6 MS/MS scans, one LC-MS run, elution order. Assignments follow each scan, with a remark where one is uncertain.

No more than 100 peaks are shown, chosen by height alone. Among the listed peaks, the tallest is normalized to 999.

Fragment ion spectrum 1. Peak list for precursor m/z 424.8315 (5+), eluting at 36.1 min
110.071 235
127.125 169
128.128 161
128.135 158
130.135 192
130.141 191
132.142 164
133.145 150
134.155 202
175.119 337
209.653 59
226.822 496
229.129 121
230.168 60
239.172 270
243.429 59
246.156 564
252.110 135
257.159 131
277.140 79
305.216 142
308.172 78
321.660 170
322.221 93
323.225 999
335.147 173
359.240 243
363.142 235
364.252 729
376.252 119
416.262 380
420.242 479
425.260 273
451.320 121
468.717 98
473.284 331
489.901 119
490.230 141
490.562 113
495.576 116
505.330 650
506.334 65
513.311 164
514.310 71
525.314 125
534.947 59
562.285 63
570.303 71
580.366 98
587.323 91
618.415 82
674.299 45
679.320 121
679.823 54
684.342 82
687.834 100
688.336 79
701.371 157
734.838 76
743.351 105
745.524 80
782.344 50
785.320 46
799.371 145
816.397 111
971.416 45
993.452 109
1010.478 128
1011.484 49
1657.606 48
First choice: (+304.21)-LSIQGGHLGHDNNGGIAR (99%)
Precursor neutral mass: 2119.121 Da
Fragment ions: {"175.12": "y1", "246.16": "y2", "359.24": "y3", "416.26": "y4", "473.28": "y5", "587.32": "y6", "701.37": "y7", "816.40": "y8", "1010.48": "y10", "562.29": "y11^2", "687.83": "y14^2", "505.33": "b2", "618.42": "b3", "229.13": "y2-17", "570.30": "y6-17", "684.34": "y7-17", "799.37": "y8-17", "468.72": "y9-17^2", "993.45": "y10-17", "679.32": "y14-17^2", "743.35": "y15-17^2", "252.11": "int GGH", "308.17": "int GHL", "110.07": "imm(H)", "305.22": "cleaved tag", "127.13": "reporter", "128.13": "reporter", "128.14": "reporter", "130.14": "reporter", "130.14": "reporter", "132.14": "reporter", "133.15": "reporter", "134.16": "reporter", "506.33": "b2 M+1", "679.82": "y14-17^2 M+1", "688.34": "y14^2 M+1", "1011.48": "y10 M+1"}

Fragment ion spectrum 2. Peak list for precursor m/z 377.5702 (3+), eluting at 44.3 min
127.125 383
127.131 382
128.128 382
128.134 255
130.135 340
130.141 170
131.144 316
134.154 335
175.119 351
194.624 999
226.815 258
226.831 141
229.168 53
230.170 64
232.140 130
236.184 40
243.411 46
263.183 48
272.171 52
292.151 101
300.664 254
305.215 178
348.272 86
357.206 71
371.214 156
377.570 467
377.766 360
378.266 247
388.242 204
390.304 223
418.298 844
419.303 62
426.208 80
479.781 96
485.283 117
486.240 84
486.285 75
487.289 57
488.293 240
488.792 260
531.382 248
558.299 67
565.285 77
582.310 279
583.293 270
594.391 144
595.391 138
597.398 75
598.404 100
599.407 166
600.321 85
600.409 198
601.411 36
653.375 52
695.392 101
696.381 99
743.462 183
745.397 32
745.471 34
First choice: (+304.21)-LLPDGRR (85%)
Precursor neutral mass: 1129.689 Da
Fragment ions: {"175.12": "y1", "388.24": "y3", "194.62": "y3^2", "600.32": "y5", "300.66": "y5^2", "357.21": "y6^2", "418.30": "b1", "531.38": "b2", "743.46": "b4", "371.21": "y3-17", "486.24": "y4-17", "582.31": "y5-18", "583.29": "y5-17", "292.15": "y5-17^2", "695.39": "y6-18", "696.38": "y6-17", "390.30": "a1", "377.57": "parent^3", "426.21": "int PDGR", "305.22": "cleaved tag", "127.13": "reporter", "127.13": "reporter", "128.13": "reporter", "128.13": "reporter", "130.14": "reporter", "130.14": "reporter", "131.14": "reporter", "134.15": "reporter", "419.30": "b1 M+1"}

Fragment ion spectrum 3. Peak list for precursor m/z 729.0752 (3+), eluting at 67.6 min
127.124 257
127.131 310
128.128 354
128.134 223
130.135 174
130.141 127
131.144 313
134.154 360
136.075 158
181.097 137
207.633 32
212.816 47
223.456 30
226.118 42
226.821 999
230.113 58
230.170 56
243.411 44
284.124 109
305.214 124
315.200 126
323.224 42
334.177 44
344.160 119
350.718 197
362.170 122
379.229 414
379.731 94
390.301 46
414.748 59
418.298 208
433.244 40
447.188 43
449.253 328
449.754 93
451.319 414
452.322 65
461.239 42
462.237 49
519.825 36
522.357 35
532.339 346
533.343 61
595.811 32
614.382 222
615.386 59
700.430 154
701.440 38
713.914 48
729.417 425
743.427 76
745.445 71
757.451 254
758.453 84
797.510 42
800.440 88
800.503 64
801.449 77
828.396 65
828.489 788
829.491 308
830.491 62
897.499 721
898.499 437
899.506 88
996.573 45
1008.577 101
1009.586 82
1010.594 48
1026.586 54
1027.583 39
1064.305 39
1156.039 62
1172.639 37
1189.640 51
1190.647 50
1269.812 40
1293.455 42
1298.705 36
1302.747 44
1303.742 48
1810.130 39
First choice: (+304.21)-INPAGAPTYVPGEYK(+304.21) (99%)
Precursor neutral mass: 2184.204 Da
Fragment ions: {"451.32": "y1", "614.38": "y2", "743.43": "y3", "800.44": "y4", "897.50": "y5", "449.25": "y5^2", "996.57": "y6", "418.30": "b1", "532.34": "b2", "700.43": "b4", "757.45": "b5", "828.49": "b6", "1026.59": "b8", "1008.58": "b8-18", "390.30": "a1", "226.12": "int PAG", "284.12": "int PGE", "344.16": "int PTY-18", "362.17": "int PTY", "447.19": "int PGEY", "461.24": "int PTYV", "136.08": "imm(Y)", "305.21": "cleaved tag", "127.12": "reporter", "127.13": "reporter", "128.13": "reporter", "128.13": "reporter", "130.14": "reporter", "130.14": "reporter", "131.14": "reporter", "134.15": "reporter", "449.75": "y5^2 M+1", "452.32": "y1 M+1", "533.34": "b2 M+1", "615.39": "y2 M+1", "701.44": "b4 M+1", "758.45": "b5 M+1", "801.45": "y4 M+1", "829.49": "b6 M+1", "830.49": "b6 M+2", "898.50": "y5 M+1", "899.51": "y5 M+2", "1009.59": "b8-18 M+1", "1010.59": "b8-18 M+2", "1027.58": "b8 M+1"}

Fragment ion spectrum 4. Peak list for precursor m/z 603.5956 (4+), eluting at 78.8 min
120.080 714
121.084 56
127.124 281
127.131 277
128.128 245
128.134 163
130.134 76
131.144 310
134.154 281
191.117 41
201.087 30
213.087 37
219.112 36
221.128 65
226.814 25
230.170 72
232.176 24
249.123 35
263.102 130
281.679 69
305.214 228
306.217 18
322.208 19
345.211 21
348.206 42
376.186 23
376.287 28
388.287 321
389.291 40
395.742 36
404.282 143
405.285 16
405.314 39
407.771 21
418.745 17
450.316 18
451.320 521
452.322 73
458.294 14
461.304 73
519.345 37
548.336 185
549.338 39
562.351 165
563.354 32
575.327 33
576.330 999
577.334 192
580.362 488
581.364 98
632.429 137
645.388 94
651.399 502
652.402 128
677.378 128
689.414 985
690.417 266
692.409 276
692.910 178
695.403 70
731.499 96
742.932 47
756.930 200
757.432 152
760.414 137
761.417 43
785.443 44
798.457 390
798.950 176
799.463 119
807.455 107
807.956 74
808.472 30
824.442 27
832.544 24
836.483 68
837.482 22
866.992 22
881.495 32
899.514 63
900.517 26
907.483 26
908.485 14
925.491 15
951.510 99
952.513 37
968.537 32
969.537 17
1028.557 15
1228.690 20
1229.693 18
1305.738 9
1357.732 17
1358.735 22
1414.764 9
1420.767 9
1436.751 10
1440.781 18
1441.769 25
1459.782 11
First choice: (+304.21)-VGDLFDK(+304.21)ETFAEK(+304.21) (99%)
Precursor neutral mass: 2410.353 Da
Fragment ions: {"451.32": "y1", "580.36": "y2", "651.40": "y3", "899.51": "y5", "1028.56": "y6", "404.28": "b1", "461.30": "b2", "576.33": "b3", "689.41": "b4", "836.48": "b5", "951.51": "b6", "692.41": "b7^2", "756.93": "b8^2", "807.46": "b9^2", "562.35": "y2-18", "281.68": "y2-18^2", "376.29": "a1", "548.34": "a3", "191.12": "int FA-28", "201.09": "int AE", "219.11": "int FA", "221.13": "int TF-28", "249.12": "int TF", "263.10": "int FD", "376.19": "int DLF", "677.38": "int DK(+304.21)E", "695.40": "int FDK(+304.21)", "824.44": "int FDK(+304.21)E", "120.08": "imm(F)", "305.21": "cleaved tag", "127.12": "reporter", "127.13": "reporter", "128.13": "reporter", "128.13": "reporter", "130.13": "reporter", "131.14": "reporter", "134.15": "reporter", "121.08": "imm(F) M+1", "306.22": "cleaved tag M+1", "405.29": "b1 M+1", "452.32": "y1 M+1", "549.34": "a3 M+1", "563.35": "y2-18 M+1", "577.33": "b3 M+1", "581.36": "y2 M+1", "652.40": "y3 M+1", "690.42": "b4 M+1", "692.91": "b7^2 M+1", "757.43": "b8^2 M+1", "807.96": "b9^2 M+1", "837.48": "b5 M+1", "900.52": "y5 M+1", "952.51": "b6 M+1"}

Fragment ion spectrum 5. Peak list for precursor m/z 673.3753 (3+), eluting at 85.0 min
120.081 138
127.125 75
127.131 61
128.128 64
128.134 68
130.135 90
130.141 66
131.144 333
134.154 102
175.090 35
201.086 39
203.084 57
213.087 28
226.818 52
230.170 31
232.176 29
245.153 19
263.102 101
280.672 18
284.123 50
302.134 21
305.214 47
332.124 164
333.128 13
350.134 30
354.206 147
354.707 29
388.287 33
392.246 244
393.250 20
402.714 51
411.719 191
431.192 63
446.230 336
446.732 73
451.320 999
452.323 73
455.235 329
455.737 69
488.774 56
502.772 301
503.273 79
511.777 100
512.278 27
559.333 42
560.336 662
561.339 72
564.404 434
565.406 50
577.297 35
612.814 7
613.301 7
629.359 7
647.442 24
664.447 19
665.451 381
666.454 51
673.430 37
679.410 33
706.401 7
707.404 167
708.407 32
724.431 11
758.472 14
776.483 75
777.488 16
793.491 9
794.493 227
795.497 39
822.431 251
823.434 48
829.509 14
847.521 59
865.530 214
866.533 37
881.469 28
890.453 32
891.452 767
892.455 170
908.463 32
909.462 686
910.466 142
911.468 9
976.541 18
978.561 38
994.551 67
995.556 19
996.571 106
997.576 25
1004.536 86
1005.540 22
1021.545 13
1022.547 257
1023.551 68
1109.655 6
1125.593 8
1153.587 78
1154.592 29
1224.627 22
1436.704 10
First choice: (+304.21)-SPAFDSIMAETLK(+304.21) (99%)
Precursor neutral mass: 2017.104 Da
Fragment ions: {"451.32": "y1", "564.40": "y2", "665.45": "y3", "794.49": "y4", "865.53": "y5", "996.57": "y6", "1109.66": "y7", "392.25": "b1", "560.34": "b3", "707.40": "b4", "822.43": "b5", "909.46": "b6", "1022.55": "b7", "1153.59": "b8", "1224.63": "b9", "647.44": "y3-18", "776.48": "y4-18", "847.52": "y5-18", "978.56": "y6-18", "891.45": "b6-18", "1004.54": "b7-18", "1436.70": "b11-18", "679.41": "a4", "881.47": "a6", "994.55": "a7", "1125.59": "a8", "175.09": "int MA-28", "201.09": "int AE", "203.08": "int MA", "263.10": "int FD", "284.12": "int AET-18", "302.13": "int AET", "332.12": "int MAE", "350.13": "int FDS", "431.19": "int PAFD", "120.08": "imm(F)", "305.21": "cleaved tag", "127.13": "reporter", "127.13": "reporter", "128.13": "reporter", "128.13": "reporter", "130.14": "reporter", "130.14": "reporter", "131.14": "reporter", "134.15": "reporter", "333.13": "int MAE M+1", "393.25": "b1 M+1", "452.32": "y1 M+1", "561.34": "b3 M+1", "565.41": "y2 M+1", "666.45": "y3 M+1", "708.41": "b4 M+1", "777.49": "y4-18 M+1", "795.50": "y4 M+1", "823.43": "b5 M+1", "866.53": "y5 M+1", "892.46": "b6-18 M+1", "910.47": "b6 M+1", "911.47": "b6 M+2", "995.56": "a7 M+1", "997.58": "y6 M+1", "1005.54": "b7-18 M+1", "1023.55": "b7 M+1", "1154.59": "b8 M+1"}

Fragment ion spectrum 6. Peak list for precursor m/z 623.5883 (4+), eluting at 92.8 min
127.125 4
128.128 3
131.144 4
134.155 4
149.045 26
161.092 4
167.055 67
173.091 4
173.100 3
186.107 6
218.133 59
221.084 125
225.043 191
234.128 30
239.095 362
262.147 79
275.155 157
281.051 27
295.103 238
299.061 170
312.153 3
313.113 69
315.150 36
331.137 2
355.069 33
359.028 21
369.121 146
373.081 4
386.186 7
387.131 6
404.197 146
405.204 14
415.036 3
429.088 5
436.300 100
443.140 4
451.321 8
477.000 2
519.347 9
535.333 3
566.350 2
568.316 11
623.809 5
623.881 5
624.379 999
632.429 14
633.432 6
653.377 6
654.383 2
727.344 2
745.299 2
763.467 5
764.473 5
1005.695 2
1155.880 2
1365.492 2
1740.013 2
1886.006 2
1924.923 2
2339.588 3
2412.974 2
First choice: (+304.21)-TIIMPVDVFEM(+15.99)ELSDK(+304.21) (70%) or (+304.21)-TIIM(+15.99)PVDVFEMELSDK(+304.21) (15%)
The site of the modification is ambiguous.
Precursor neutral mass: 2490.324 Da
Fragment ions under the best match: {"451.32": "y1", "566.35": "y2", "653.38": "y3", "519.35": "b2", "632.43": "b3", "763.47": "b4", "127.13": "reporter", "128.13": "reporter", "131.14": "reporter", "134.16": "reporter", "633.43": "b3 M+1", "654.38": "y3 M+1", "764.47": "b4 M+1"}

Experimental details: Proteins were subjected to digestion with trypsin. The mass spectrometer used for acquisition was Orbitrap Fusion Lumos.